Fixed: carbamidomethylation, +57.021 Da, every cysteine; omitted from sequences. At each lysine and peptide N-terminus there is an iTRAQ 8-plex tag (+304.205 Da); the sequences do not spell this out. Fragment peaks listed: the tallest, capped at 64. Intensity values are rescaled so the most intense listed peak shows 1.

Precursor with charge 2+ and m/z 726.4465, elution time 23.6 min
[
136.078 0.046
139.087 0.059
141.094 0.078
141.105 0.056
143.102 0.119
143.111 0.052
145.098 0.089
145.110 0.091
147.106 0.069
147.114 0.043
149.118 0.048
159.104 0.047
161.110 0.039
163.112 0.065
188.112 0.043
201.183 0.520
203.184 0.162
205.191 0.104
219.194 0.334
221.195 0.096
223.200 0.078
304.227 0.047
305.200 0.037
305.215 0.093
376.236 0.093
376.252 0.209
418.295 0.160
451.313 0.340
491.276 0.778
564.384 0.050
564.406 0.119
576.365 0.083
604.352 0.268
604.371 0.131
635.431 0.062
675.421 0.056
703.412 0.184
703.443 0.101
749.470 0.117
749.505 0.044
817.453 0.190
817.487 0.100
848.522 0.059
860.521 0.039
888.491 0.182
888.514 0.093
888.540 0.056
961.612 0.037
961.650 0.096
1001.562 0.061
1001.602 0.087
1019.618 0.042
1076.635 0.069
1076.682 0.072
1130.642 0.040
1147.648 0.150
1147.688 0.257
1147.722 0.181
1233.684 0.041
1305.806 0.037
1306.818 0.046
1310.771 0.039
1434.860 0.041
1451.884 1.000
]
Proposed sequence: ADLVNALK
Reliability: 0.95
Formula: C51[13C]14H114N16[15N]2O18
Calculated monoisotopic mass: 1450.8969 Da
Precursor mass error: -12.7 ppm
Order not fixed by the main ion series: none
Annotated peaks:
[
136.078 0.046 unassigned
139.087 0.059 unassigned
141.094 0.078 unassigned
141.105 0.056 unassigned
143.102 0.119 unassigned
143.111 0.052 unassigned
145.098 0.089 unassigned
145.110 0.091 unassigned
147.106 0.069 unassigned
147.114 0.043 unassigned
149.118 0.048 unassigned
159.104 0.047 unassigned
161.110 0.039 unassigned
163.112 0.065 unassigned
188.112 0.043 unassigned
201.183 0.520 unassigned
203.184 0.162 unassigned
205.191 0.104 unassigned
219.194 0.334 unassigned
221.195 0.096 unassigned
223.200 0.078 unassigned
304.227 0.047 unassigned
305.200 0.037 unassigned
305.215 0.093 whole tag
376.236 0.093 unassigned
376.252 0.209 b1+
418.295 0.160 unassigned
451.313 0.340 y1+
491.276 0.778 b2+
564.384 0.050 unassigned
564.406 0.119 y2+
576.365 0.083 a3+
604.352 0.268 b3+
604.371 0.131 unassigned
635.431 0.062 y3+
675.421 0.056 unassigned
703.412 0.184 unassigned
703.443 0.101 b4+
749.470 0.117 y4+
749.505 0.044 unassigned
817.453 0.190 unassigned
817.487 0.100 b5+
848.522 0.059 unassigned
860.521 0.039 a6+
888.491 0.182 unassigned
888.514 0.093 b6+
888.540 0.056 unassigned
961.612 0.037 unassigned
961.650 0.096 y6+
1001.562 0.061 unassigned
1001.602 0.087 b7+
1019.618 0.042 unassigned
1076.635 0.069 unassigned
1076.682 0.072 y7+
1130.642 0.040 unassigned
1147.648 0.150 unassigned
1147.688 0.257 unassigned
1147.722 0.181 unassigned
1233.684 0.041 unassigned
1305.806 0.037 unassigned
1306.818 0.046 unassigned
1310.771 0.039 unassigned
1434.860 0.041 unassigned
1451.884 1.000 unassigned
]

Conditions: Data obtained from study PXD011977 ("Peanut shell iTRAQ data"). Sample origin: Arachis hypogaea. Proteolytic enzyme: trypsin. Measurements were performed with TripleTOF 5600 as the instrument.